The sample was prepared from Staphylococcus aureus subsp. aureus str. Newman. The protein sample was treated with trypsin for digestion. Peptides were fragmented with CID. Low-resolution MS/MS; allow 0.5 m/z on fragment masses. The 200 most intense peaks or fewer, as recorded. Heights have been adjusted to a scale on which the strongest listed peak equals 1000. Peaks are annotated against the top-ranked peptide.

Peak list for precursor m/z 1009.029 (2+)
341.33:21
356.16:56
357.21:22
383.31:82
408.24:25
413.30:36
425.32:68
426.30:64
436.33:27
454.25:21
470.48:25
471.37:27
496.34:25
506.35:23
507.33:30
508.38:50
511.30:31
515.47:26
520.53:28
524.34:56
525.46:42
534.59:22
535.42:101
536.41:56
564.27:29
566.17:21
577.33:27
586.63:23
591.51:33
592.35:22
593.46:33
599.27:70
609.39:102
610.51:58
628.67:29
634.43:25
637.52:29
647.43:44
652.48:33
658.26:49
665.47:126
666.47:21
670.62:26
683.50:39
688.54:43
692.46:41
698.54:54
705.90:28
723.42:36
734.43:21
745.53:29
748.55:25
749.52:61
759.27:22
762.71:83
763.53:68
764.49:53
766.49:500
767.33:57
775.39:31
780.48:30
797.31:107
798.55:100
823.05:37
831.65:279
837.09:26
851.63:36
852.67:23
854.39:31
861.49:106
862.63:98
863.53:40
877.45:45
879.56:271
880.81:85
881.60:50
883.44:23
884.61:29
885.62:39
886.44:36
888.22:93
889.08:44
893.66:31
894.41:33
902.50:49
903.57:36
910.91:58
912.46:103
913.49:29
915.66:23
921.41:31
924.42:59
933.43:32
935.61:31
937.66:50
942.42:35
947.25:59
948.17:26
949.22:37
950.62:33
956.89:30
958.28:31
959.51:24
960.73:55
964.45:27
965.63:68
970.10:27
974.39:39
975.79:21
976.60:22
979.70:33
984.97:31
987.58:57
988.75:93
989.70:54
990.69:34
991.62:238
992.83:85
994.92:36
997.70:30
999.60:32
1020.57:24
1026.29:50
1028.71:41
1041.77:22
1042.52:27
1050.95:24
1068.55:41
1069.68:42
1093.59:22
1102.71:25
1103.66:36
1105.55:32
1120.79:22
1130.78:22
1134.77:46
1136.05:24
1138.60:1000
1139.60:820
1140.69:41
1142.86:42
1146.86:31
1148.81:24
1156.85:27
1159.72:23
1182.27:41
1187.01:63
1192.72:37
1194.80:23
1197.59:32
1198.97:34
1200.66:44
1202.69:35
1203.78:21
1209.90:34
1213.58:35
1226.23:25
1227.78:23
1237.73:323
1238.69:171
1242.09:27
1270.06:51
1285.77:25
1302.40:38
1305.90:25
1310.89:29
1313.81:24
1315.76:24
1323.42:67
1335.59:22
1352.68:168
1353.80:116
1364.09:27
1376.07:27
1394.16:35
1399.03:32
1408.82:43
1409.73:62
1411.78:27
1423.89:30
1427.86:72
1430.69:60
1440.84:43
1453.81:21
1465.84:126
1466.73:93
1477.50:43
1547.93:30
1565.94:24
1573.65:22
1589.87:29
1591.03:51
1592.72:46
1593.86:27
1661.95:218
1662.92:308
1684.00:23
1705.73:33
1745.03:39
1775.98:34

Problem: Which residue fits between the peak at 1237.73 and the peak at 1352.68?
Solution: The residue matching the gap of 114.95 is aspartate (D), residue mass 115.03.

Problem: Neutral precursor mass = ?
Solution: M = (m/z − 1.00728) × 2 = 2016.043 Da.

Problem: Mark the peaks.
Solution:
* 341.33 = y3
* 356.16 = b3
* 425.32 = a4
* 436.33 = b4-17
* 524.34 = a5
* 535.42 = b5-17
* 599.27 = y5
* 647.43 = b6-18
* 665.47 = b6
* 666.47 = b6 M+1
* 797.31 = y7
* 831.65 = y15(2+)
* 861.49 = b8-18
* 879.56 = b8
* 888.22 = y16(2+)
* 912.46 = y8
* 913.49 = y8 M+1
* 976.60 = b9
* 1105.55 = b10
* 1138.60 = y10
* 1139.60 = y10 M+1
* 1202.69 = b11-18
* 1203.78 = b11-18 M+1
* 1237.73 = y11
* 1238.69 = y11 M+1
* 1352.68 = y12
* 1353.80 = y12 M+1
* 1465.84 = y13
* 1466.73 = y13 M+1
* 1661.95 = y15

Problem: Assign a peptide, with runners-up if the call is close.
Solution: QNLPVLDVPEDVVEEGVR(+10.01)
Match confidence: near certain, 99%

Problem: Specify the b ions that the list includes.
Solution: b3, b6, b8, b9 and b10.

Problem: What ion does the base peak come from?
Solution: The peak at m/z 1138.60 is assigned to y10, which represents the last 10 residues (PEDVVEEGVR), charge 1+.